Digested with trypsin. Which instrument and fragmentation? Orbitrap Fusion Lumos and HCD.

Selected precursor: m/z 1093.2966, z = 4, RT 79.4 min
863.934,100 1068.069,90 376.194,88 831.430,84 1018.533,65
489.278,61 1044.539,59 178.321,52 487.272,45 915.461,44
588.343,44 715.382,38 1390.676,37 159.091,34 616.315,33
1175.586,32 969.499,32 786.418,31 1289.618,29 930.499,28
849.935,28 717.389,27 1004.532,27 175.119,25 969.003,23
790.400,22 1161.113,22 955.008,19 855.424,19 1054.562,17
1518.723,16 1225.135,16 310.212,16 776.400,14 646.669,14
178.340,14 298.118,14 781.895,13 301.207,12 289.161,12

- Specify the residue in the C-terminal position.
  R, arginine.

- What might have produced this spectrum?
  #1 AADEVAEGK[TMT6plex]LNDHFPLVVWQTGSGTQTNMNVNEVISNR [0.99]

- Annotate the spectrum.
  159.091 is imm W, 175.119 is y1, 289.161 is y2, 310.212 is int PLV, 376.194 is y3, 489.278 is y4, 588.343 is y5, 717.389 is y6, 781.895 is b13-NH3++, 790.400 is b13++, 831.430 is y7, 855.424 is b14-NH3++, 863.934 is b14++, 930.499 is y8, 969.003 is b16++, 969.499 is b16++ isotope, 1018.533 is b17++, 1044.539 is y9, 1068.069 is b18++, 1161.113 is b19++, 1175.586 is y10, 1225.135 is b20++, 1289.618 is y11, 1390.676 is y12, 1518.723 is y13

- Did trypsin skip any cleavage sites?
  Total missed: 1 (after K9).

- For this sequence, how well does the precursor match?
  Referenced to the computed m/z of 1093.2973, the error is -0.6 ppm.

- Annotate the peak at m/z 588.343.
  m/z 588.343 is due to y5, that is, the last 5 residues (VISNR), charge 1+.

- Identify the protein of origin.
  Fumarate hydratase, mitochondrial (FH, P07954), residues 123 to 160.